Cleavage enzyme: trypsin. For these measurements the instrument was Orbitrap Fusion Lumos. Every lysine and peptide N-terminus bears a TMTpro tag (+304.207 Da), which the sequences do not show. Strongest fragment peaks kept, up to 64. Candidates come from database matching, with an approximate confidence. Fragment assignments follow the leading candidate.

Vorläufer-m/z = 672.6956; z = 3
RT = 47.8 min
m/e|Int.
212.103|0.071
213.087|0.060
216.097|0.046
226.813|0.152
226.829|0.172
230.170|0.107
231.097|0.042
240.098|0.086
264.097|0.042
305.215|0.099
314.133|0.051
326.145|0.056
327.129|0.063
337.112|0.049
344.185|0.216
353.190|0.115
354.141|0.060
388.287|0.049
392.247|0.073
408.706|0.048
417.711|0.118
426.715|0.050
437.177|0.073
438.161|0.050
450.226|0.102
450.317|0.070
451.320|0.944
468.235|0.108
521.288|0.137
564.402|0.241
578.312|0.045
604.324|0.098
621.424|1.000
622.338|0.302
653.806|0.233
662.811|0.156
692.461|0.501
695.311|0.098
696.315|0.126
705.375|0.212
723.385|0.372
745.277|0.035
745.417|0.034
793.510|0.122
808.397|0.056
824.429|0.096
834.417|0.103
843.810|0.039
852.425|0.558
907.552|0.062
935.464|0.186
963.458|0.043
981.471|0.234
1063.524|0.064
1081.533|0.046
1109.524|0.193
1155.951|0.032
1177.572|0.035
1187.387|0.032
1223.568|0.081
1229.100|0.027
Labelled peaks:
internal ET-H2O 213.087
internal NT 216.097
internal ET 231.097
intact tag 305.215
b1 392.247
y1 451.320
b2 521.288
y2 564.402
b3-H2O 604.324
y3 621.424
b3 622.338
y4 692.461
b4-H2O 705.375
b4 723.385
y5 793.510
a5 824.429
b5-H2O 834.417
b5 852.425
y6 907.552
b6-H2O 963.458
b6 981.471
a7 1081.533
b7 1109.524
b8 1223.568
Best match: SETTET[Formyl]QNTAGLK (prob. 0.90)
Elemental formula: C72[13C]14H144N18[15N]4O32 | Bond coverage: 12 of 12 | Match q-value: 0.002 | From protein: Large ribosomal subunit protein uL3 (rplC, Q6MJ15) | Position in protein: 2-14 | Measured neutral mass: 2015.065 Da | Residues the ladder does not order: none